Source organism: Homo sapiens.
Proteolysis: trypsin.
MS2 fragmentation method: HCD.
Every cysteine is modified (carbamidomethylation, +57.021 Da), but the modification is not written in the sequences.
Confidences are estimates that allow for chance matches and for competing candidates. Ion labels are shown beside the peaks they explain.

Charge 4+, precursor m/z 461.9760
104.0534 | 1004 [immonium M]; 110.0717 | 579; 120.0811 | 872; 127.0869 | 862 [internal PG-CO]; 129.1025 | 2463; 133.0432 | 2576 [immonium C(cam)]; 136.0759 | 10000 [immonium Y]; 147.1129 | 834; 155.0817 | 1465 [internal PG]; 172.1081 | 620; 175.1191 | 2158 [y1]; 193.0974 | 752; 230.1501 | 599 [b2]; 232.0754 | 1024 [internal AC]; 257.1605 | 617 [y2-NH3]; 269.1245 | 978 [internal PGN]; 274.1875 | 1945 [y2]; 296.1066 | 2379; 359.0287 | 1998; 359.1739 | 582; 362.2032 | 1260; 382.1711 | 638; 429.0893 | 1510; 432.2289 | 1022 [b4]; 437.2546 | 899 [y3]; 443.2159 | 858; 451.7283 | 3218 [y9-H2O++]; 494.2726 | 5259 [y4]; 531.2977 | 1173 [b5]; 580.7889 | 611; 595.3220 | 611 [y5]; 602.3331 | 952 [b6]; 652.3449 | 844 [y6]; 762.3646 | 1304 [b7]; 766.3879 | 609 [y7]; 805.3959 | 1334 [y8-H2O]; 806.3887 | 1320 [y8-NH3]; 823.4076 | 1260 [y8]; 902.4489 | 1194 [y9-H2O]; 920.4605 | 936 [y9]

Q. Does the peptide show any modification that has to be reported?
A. Modifications to report: none.

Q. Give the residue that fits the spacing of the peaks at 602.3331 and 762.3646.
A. Gap: 160.0315 | Match: cysteine (C) with carbamidomethylation | Residue mass: 160.0306

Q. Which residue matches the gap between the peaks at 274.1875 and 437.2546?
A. Peak-to-peak difference 163.0671; matches tyrosine (Y), residue mass 163.0633.

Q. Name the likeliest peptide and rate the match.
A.
  TKAMVACYPGNGTGYVR | 99%